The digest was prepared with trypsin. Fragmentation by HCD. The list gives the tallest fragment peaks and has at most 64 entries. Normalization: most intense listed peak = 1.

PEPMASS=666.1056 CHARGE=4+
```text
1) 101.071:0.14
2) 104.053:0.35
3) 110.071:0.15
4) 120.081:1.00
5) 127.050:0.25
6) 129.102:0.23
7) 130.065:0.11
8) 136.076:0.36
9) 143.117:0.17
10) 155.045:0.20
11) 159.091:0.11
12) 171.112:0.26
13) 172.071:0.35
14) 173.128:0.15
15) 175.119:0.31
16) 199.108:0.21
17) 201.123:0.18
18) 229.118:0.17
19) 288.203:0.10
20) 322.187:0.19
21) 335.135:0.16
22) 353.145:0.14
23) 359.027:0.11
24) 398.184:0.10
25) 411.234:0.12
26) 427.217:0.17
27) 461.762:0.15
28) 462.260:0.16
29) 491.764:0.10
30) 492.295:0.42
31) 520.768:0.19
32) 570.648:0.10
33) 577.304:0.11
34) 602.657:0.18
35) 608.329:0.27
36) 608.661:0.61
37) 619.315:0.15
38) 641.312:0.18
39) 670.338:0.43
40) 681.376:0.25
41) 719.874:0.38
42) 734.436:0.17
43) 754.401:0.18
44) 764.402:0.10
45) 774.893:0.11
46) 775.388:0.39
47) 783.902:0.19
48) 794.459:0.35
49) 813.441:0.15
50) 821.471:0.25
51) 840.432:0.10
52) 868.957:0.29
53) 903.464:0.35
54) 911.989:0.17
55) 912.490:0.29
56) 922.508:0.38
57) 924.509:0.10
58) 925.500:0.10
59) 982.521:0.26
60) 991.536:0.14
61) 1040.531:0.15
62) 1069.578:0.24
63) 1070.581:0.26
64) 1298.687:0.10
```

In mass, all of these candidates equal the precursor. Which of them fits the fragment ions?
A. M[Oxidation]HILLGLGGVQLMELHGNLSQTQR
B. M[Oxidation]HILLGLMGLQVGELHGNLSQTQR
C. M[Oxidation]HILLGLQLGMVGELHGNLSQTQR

B.

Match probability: 0.99
Fragment annotation: y1 at 175.119 | y5 at 619.315 | y8 at 903.464 | y9 at 1040.531 | y9 2+ at 520.768 | y10 2+ at 577.304 | y12 2+ at 670.338 | y13 2+ at 719.874 | y14 2+ at 783.902 | y16 2+ at 868.957 | b3 at 398.184 | b6 at 681.376 | b7 at 794.459 | b8 at 925.500 | b9 at 982.521 | b9 2+ at 491.764 | y14-H2O 2+ at 774.893 | y14-NH3 2+ at 775.388 | Q immonium at 101.071 | M immonium at 104.053 | H immonium at 110.071